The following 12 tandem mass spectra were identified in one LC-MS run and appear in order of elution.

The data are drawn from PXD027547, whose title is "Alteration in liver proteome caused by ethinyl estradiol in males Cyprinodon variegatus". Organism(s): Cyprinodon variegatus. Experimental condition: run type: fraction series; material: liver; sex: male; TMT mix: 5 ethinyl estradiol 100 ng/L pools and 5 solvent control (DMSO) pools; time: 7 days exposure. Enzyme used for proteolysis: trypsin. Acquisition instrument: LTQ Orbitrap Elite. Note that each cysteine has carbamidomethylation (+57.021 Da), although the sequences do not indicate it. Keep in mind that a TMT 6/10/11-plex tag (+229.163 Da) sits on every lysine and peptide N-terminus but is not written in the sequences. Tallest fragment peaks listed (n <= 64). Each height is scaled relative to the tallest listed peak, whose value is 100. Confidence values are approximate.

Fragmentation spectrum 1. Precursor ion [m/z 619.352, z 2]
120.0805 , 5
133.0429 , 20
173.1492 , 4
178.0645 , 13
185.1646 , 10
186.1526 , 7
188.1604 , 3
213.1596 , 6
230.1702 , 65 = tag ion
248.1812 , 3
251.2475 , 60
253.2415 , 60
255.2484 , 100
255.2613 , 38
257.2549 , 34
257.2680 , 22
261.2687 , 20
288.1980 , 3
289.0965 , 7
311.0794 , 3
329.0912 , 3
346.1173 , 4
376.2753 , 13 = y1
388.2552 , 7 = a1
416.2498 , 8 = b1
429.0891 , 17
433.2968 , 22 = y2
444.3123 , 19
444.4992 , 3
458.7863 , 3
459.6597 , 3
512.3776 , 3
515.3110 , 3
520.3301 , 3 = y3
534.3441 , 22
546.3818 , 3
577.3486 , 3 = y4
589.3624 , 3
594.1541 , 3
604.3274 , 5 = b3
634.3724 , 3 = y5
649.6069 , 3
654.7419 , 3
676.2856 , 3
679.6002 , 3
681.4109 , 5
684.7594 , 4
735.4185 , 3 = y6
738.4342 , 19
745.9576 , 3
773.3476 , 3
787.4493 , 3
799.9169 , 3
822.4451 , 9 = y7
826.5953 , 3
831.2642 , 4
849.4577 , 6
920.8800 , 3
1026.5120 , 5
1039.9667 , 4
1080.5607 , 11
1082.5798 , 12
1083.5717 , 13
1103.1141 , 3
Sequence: WSTGGSGK, 90%
Share of listed intensity explained: 19% | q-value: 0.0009 | Source protein: Golgi to ER traffic protein 4 homolog (A0A3Q2C901) | Organism: Cyprinodon variegatus

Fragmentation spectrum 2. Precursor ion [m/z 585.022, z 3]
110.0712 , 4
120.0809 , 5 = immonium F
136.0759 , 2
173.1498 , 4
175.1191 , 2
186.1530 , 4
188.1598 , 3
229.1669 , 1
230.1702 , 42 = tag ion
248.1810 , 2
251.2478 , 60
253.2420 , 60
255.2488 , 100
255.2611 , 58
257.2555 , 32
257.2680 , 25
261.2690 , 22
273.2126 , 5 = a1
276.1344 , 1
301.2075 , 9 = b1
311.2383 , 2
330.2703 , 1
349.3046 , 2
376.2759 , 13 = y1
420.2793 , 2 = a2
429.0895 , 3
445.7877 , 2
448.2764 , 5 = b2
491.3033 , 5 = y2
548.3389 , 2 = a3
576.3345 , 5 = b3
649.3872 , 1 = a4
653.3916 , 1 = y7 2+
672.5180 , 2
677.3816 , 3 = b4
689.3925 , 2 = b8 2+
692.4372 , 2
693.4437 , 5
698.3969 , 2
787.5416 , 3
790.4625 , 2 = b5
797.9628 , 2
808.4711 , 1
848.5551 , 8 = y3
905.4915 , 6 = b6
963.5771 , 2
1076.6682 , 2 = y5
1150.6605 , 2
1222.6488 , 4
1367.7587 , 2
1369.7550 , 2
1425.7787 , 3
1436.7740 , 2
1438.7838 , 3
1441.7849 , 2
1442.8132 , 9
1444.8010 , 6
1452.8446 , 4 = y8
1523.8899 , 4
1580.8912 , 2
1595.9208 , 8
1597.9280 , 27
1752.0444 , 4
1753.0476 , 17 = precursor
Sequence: AFQTLDKDK, 90%
Share of listed intensity explained: 22% | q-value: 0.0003 | Source protein: Calpain, small subunit 1 a (A0A3Q2CHR3) | Organism: Cyprinodon variegatus

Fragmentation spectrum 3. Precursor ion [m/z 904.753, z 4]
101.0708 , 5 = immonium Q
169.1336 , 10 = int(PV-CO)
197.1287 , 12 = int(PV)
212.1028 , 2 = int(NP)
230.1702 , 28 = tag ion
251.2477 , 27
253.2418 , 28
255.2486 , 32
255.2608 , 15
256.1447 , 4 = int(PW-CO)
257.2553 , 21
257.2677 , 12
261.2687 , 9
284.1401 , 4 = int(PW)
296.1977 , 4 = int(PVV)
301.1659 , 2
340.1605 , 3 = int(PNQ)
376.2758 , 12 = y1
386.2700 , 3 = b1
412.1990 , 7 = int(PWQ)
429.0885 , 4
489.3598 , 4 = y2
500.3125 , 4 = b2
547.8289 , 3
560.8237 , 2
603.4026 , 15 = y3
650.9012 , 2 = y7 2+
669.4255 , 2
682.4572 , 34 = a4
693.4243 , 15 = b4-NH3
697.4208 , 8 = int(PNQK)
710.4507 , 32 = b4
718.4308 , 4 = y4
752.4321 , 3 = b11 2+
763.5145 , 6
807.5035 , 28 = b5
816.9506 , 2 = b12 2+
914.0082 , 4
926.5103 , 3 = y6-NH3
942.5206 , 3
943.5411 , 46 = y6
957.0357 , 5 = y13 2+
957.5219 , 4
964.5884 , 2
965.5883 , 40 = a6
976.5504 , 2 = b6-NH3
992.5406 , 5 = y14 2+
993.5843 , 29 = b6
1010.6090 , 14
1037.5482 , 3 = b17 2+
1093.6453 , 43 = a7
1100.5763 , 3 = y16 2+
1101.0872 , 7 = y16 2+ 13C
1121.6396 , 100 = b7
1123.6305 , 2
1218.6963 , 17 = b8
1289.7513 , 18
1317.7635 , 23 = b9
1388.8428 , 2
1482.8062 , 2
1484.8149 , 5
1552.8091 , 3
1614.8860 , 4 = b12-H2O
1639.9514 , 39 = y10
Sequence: RNPLPWQPVVSEASGEPNQKPQDNIK, 99%
Share of listed intensity explained: 73% | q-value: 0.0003 | Source protein: Signal peptidase complex subunit 1 (A0A3Q2E0F5) | Organism: Cyprinodon variegatus

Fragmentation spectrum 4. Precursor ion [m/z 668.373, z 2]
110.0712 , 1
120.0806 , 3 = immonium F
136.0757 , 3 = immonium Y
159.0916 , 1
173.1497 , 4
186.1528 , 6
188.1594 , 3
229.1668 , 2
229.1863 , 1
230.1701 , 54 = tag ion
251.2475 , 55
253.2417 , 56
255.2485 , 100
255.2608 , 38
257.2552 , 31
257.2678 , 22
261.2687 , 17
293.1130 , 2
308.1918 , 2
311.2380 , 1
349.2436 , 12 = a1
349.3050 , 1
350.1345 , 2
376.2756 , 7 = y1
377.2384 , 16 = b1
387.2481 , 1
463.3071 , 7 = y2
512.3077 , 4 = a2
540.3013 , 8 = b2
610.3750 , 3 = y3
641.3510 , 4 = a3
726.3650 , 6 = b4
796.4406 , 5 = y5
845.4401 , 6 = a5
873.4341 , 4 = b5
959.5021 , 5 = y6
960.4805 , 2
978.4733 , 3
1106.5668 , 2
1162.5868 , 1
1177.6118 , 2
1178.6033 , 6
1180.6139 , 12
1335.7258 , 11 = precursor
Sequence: FYEGFSK, 98%
Share of listed intensity explained: 30% | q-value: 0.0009 | Source protein: Heat shock protein 90, alpha (cytosolic), class B member 1 (A0A3Q2DPU2) | Organism: Cyprinodon variegatus

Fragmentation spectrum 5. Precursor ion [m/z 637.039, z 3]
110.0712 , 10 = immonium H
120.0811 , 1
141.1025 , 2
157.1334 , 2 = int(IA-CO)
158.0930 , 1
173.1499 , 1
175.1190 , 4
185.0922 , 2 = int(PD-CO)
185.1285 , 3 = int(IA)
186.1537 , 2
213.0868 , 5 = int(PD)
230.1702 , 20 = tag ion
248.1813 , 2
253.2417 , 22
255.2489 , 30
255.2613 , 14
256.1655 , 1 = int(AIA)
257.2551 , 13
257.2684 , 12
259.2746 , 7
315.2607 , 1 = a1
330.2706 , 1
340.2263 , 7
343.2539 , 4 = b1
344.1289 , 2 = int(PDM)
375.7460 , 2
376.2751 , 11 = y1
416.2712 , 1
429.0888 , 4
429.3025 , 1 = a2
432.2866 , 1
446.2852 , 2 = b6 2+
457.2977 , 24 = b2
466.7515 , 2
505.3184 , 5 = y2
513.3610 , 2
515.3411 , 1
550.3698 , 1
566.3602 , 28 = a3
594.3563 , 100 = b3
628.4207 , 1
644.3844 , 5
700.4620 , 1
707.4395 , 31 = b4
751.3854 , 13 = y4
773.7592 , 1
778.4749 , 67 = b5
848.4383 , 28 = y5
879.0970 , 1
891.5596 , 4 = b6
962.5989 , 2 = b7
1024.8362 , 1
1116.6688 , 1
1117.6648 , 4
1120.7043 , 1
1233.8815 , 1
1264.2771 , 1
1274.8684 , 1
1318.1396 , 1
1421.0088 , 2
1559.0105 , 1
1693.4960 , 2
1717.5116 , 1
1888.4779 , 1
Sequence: LNHIAIAVPDMEK, 99%
Share of listed intensity explained: 69% | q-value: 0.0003 | Source protein: Methylmalonyl-CoA epimerase, mitochondrial (A0A3Q2D4N8) | Organism: Cyprinodon variegatus

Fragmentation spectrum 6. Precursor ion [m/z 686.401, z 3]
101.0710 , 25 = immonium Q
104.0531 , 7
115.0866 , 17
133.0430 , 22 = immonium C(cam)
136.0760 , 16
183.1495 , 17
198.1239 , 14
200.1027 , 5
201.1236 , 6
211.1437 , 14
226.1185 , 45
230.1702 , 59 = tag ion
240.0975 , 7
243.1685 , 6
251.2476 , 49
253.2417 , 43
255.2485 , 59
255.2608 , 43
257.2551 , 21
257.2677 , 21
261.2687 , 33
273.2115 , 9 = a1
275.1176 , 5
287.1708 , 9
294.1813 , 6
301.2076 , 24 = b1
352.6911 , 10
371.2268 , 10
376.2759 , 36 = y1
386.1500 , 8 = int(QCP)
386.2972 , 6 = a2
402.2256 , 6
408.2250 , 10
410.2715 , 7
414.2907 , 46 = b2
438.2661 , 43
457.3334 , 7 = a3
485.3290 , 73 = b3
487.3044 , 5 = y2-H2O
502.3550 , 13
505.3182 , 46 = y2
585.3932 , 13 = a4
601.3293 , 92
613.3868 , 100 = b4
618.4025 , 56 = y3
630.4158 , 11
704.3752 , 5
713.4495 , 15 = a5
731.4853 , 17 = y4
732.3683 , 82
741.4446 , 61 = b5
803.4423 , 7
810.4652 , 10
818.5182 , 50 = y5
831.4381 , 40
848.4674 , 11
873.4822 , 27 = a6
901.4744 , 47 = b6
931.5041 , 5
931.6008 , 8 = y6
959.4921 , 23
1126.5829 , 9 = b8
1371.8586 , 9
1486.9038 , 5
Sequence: ALAQQCPQISIIEK, 99%
Share of listed intensity explained: 48% | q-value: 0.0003 | Source protein: Ubiquinol-cytochrome c reductase core protein 2a (A0A3Q2G269) | Organism: Cyprinodon variegatus

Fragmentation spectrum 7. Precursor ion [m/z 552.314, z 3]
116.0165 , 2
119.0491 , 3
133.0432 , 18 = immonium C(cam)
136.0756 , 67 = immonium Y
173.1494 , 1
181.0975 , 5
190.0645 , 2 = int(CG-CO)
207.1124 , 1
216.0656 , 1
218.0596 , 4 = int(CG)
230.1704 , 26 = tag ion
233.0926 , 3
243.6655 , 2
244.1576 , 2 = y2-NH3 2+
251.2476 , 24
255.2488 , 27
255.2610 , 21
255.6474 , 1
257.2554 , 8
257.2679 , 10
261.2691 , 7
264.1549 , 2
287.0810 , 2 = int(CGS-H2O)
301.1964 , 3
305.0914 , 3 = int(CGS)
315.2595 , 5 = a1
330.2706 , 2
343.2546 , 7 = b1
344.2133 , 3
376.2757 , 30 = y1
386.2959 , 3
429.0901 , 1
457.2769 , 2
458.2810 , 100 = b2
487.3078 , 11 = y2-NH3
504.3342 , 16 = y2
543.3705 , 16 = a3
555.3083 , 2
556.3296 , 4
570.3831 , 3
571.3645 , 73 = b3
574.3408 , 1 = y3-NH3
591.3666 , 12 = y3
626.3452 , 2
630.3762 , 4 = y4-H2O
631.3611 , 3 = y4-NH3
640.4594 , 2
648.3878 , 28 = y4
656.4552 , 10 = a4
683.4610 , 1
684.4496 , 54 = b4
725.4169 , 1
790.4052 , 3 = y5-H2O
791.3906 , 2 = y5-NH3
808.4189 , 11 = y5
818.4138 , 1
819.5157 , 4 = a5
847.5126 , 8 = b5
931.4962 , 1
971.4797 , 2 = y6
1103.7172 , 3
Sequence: IDILYCGSQK, 99%
Share of listed intensity explained: 77% | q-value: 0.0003 | Source protein: Alanine--glyoxylate aminotransferase (A0A3Q2FHK7) | Organism: Cyprinodon variegatus

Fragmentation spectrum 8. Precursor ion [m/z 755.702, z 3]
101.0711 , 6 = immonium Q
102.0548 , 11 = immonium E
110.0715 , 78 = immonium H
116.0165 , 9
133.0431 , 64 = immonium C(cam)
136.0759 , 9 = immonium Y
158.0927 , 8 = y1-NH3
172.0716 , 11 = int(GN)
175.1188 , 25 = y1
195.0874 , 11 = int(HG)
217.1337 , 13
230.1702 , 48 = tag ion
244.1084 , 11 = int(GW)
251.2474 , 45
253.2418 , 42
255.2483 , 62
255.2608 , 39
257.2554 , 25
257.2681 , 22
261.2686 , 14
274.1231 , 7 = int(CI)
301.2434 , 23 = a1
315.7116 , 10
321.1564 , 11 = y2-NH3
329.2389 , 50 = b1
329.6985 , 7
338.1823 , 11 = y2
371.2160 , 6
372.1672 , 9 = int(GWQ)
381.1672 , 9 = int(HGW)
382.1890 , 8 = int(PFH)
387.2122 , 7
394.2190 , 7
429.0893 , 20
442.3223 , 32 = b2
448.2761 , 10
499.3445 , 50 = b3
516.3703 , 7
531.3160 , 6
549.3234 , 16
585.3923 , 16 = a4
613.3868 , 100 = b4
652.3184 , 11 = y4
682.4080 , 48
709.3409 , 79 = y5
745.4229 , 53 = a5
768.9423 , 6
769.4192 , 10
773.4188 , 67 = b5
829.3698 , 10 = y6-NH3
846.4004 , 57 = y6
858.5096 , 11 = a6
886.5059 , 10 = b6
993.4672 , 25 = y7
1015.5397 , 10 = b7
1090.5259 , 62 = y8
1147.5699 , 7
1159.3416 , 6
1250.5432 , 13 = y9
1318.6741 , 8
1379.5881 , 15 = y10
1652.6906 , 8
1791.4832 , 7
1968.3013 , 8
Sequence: VLGNCIECPFHGWQYR, 99%
Share of listed intensity explained: 68% | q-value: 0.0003 | Source protein: cholesterol 7-desaturase (A0A3Q2ECS1) | Organism: Cyprinodon variegatus

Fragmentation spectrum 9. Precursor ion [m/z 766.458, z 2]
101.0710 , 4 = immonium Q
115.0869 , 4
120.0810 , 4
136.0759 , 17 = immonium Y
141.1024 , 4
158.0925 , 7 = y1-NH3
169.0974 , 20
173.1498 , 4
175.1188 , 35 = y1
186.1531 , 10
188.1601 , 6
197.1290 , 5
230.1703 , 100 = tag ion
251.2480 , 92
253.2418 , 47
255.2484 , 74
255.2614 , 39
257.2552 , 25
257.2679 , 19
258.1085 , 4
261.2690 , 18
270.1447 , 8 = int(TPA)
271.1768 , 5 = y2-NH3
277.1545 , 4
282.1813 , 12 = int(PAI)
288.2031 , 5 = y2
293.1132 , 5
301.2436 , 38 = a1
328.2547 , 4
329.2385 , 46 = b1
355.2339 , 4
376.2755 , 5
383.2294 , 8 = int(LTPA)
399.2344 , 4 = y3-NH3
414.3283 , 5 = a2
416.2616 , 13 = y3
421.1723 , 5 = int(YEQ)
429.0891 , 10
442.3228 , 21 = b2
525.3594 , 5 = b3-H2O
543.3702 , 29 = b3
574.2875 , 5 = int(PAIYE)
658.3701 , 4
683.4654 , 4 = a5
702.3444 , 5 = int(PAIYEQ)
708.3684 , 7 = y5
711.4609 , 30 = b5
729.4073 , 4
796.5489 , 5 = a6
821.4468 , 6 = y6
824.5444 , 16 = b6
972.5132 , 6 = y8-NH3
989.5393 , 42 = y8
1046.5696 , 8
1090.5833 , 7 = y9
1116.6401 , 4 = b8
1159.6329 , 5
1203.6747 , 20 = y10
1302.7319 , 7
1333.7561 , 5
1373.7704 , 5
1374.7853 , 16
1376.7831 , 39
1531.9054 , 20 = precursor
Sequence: VLTPAIYEQLR, 99%
Share of listed intensity explained: 52% | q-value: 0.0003 | Source protein: creatine kinase (CKB, A0A3Q2DAT8) | Organism: Cyprinodon variegatus

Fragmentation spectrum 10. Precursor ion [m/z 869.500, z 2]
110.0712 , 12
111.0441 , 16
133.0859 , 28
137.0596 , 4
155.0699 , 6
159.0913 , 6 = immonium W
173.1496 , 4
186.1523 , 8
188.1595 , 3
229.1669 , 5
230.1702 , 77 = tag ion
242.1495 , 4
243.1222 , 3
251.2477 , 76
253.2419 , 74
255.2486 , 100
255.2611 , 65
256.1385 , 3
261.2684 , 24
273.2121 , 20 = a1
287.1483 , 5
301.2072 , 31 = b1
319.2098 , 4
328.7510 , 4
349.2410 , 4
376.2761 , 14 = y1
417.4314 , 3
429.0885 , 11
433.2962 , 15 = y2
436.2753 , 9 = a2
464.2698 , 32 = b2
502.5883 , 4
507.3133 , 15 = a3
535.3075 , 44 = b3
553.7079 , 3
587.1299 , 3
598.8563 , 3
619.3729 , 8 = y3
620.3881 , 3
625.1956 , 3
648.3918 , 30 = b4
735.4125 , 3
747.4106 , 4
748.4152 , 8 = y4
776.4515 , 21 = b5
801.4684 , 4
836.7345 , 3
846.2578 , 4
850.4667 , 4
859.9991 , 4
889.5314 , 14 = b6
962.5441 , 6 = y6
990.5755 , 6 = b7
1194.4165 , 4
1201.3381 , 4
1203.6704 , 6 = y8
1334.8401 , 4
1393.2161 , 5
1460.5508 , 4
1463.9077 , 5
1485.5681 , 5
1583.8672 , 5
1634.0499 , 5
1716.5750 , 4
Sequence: AYALQLTEWGK, 99%
Share of listed intensity explained: 39% | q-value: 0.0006

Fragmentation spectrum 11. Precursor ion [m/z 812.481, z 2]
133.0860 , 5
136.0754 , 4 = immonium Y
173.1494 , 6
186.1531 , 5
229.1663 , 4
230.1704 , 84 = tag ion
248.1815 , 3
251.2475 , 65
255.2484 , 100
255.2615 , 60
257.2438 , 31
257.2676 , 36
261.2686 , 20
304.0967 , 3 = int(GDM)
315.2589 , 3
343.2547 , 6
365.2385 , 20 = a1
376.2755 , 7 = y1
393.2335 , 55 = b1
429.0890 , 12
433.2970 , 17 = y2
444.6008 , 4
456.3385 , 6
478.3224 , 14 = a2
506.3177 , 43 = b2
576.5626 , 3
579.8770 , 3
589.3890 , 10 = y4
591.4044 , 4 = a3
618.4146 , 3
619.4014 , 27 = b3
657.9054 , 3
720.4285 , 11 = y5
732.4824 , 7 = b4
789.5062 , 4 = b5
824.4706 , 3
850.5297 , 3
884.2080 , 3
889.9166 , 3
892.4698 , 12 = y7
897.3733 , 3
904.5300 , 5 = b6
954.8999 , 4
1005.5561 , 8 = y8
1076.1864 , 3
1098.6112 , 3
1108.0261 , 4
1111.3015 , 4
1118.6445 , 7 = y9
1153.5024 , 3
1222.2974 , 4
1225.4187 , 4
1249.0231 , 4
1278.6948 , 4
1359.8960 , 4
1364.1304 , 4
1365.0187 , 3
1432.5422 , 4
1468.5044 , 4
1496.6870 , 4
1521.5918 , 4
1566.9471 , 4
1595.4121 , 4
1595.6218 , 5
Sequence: YIIIGDMGVGK, 99%
Share of listed intensity explained: 42% | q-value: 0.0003

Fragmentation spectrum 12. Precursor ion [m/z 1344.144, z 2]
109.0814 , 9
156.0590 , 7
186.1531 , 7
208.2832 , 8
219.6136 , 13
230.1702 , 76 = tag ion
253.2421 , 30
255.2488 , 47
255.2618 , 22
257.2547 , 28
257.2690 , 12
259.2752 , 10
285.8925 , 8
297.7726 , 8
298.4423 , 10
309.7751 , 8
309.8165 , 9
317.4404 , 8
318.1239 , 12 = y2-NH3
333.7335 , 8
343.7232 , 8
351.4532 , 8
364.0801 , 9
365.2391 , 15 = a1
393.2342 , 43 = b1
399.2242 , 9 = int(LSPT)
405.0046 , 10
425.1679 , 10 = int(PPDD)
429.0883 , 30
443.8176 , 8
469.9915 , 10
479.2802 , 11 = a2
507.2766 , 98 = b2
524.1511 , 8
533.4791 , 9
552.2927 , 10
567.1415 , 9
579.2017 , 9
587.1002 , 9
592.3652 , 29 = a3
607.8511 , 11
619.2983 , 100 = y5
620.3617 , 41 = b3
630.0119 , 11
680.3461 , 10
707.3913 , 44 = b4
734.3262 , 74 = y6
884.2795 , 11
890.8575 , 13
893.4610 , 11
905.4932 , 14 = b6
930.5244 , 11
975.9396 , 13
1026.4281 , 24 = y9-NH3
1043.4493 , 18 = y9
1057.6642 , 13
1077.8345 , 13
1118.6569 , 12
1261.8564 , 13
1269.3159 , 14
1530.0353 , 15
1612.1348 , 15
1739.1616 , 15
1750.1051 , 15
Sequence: YNLSPTIFFCATPPDDGNLCR, 90%
Share of listed intensity explained: 51% | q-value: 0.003 | Source protein: Sorbitol dehydrogenase (A0A3Q2EBA6) | Organism: Cyprinodon variegatus